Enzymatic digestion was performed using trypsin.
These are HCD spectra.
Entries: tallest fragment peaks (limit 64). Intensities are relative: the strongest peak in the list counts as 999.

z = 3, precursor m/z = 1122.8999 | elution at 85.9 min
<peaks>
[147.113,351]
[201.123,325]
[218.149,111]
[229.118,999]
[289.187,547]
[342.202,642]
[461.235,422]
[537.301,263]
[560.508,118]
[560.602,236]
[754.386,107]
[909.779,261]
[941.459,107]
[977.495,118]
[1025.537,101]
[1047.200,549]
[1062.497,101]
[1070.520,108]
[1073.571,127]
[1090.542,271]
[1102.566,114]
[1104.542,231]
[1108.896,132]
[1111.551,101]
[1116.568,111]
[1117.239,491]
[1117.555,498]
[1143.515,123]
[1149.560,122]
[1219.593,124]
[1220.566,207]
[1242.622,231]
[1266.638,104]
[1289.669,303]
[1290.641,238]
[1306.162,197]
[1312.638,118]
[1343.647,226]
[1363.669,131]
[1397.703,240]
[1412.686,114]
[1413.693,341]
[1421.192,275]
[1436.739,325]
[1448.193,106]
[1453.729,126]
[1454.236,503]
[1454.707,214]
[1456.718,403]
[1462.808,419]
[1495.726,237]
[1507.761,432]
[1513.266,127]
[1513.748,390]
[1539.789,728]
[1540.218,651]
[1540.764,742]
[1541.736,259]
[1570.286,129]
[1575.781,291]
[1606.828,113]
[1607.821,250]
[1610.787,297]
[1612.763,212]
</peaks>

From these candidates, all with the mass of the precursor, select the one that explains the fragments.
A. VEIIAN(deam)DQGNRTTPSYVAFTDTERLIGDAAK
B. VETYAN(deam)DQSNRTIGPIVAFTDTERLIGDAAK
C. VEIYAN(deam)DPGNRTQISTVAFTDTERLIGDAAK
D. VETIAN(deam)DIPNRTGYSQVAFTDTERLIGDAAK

Option: A; peptide: VEIIAN(deam)DQGNRTTPSYVAFTDTERLIGDAAK. Number of matched b and y ions: 22 for A, 13 for B, 15 for C and 13 for D.

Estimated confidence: fairly confident, 95%
Fragment matches:
ion	m/z
y1	147.113
a2	201.123
y2	218.149
b2	229.118
y3	289.187
b3	342.202
y5	461.235
y10^2+	537.301
y14^2+	754.386
b9	941.459
y18^2+	977.495
y12	1289.669
y24^2+	1306.162
b12	1312.638
y25^2+	1363.669
y26-NH3^2+	1412.686
b13	1413.693
y26^2+	1421.192
y13	1436.739
y27-NH3^2+	1448.193
b26^2+	1453.729
y27^2+	1456.718
y14	1507.761
y15	1606.828
b30^2+	1610.787